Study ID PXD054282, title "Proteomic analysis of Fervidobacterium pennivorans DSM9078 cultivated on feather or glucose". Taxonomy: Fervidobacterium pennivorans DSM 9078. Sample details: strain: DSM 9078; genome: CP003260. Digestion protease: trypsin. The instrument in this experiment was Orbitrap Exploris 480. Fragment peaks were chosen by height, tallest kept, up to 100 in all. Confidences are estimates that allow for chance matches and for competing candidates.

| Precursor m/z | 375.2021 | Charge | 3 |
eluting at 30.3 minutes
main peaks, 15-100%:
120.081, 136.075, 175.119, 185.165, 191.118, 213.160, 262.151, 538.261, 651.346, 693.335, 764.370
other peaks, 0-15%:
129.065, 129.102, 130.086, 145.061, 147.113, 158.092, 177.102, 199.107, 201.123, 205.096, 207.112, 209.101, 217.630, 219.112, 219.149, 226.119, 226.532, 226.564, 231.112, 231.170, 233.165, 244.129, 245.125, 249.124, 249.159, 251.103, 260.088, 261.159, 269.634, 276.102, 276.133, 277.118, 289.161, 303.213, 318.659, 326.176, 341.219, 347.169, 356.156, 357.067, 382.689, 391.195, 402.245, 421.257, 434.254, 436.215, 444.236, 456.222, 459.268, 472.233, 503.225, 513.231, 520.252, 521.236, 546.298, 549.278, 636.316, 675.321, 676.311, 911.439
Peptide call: VIFAGSDMKR 99%
Molecular formula: C49H82N14O14S
Theoretical neutral mass: 1122.5856 Da
Precursor mass error: -1.0 ppm
Explained intensity: 53%
Backbone bonds with an ion: 8 of 9
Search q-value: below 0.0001
Peaks accounted for: 120.081 [immonium F], 129.065 [internal AG], 145.061 [internal GS], 158.092 [y1-NH3], 175.119 [y1], 185.165 [a2], 191.118 [internal FA-CO], 213.160 [b2], 217.630 [y3^2], 219.112 [internal FA], 233.165 [internal IF-CO], 260.088 [internal GSD], 261.159 [internal IF], 276.133 [internal FAG], 303.213 [y2], 318.659 [y5^2], 347.169 [y6^2], 382.689 [y7^2], 434.254 [y3], 456.222 [y8^2], 549.278 [y4], 636.316 [y5], 675.321 [y6-H2O], 676.311 [y6-NH3], 693.335 [y6], 764.370 [y7], 911.439 [y8]